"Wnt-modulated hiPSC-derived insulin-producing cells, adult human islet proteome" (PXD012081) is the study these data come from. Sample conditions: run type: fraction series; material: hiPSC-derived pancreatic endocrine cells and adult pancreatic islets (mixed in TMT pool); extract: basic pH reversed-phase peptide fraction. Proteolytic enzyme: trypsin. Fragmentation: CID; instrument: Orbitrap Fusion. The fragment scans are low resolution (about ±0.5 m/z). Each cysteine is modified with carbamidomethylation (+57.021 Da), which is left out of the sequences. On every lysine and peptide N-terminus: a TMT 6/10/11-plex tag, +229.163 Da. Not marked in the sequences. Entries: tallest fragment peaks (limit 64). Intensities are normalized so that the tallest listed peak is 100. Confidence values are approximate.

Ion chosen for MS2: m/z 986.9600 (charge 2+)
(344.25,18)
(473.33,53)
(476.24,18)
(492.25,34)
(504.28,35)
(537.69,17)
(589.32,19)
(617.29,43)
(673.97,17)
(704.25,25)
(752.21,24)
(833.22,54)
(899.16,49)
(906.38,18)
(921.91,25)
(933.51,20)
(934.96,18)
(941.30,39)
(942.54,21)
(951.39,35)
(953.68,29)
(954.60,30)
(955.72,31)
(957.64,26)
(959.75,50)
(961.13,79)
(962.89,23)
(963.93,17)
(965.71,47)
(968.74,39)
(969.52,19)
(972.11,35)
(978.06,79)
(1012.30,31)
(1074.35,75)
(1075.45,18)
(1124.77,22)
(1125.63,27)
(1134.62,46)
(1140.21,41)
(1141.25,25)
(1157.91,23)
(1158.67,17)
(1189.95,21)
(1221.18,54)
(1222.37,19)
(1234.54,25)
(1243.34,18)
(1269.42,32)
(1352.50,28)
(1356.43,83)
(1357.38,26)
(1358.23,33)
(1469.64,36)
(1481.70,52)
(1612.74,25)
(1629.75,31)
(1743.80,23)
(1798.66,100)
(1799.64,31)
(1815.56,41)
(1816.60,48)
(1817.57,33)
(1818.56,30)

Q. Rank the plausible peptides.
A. NCISEQLFMEMADR
Assignment confidence: near certain

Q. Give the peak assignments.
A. 344.25 (b1) | 476.24 (a2) | 492.25 (y4) | 504.28 (b2) | 589.32 (a3) | 617.29 (b3) | 704.25 (b4) | 752.21 (y6) | 833.22 (b5) | 899.16 (y7) | 933.51 (a6) | 961.13 (b6) | 978.06 (p-H2O++) | 1012.30 (y8) | 1074.35 (b7) | 1075.45 (b7 isotope) | 1140.21 (y9) | 1141.25 (y9 isotope) | 1269.42 (y10) | 1352.50 (b9) | 1356.43 (y11) | 1357.38 (y11 isotope) | 1469.64 (y12) | 1481.70 (b10) | 1612.74 (b11) | 1629.75 (y13) | 1798.66 (b13) | 1799.64 (b13 isotope)

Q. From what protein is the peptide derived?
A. Alpha-N-acetylgalactosaminidase (NAGA, P17050), residues 48 to 61.

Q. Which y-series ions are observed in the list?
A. y4, y6, y7, y8, y9, y10, y11, y12 and y13.

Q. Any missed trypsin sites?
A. It has none.